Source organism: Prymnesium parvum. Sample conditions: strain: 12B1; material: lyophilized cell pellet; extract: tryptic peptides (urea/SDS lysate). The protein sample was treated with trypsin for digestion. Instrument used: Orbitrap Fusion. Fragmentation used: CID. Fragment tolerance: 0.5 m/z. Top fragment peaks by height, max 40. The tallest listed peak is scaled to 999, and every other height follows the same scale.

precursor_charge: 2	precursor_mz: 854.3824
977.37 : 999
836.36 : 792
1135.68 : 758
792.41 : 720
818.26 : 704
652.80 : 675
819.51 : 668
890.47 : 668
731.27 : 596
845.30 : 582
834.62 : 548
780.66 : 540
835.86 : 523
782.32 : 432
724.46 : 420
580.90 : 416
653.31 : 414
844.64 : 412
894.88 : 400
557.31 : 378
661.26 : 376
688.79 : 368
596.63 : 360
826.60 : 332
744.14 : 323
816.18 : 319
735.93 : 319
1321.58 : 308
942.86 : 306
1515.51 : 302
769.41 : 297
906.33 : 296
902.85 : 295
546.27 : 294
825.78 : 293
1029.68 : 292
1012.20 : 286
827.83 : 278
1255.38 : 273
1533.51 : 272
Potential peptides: {"LDASDASASASADEIER": "99%"}
PTMs: none | Calculated mass: 1706.7595 Da | Precursor error: -5.4 ppm | Explained intensity: 31% | Cleavages seen: 7 of 16 | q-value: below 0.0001 | Protein match: Golgi SNAP receptor complex member 1 (AB1Y20_007197, A0AB34IUA6) | Order not shown by the fragments: L1-S4, D5-A8, S11-A12, E14-E16
Ion assignments: 546.27 [y4]; 661.26 [y5]; 731.27 [b8]; 818.26 [b9]; 819.51 [y7]; 845.30 [prec-H2O++]; 890.47 [y8]; 977.37 [y9]; 1321.58 [y13]; 1533.51 [b16]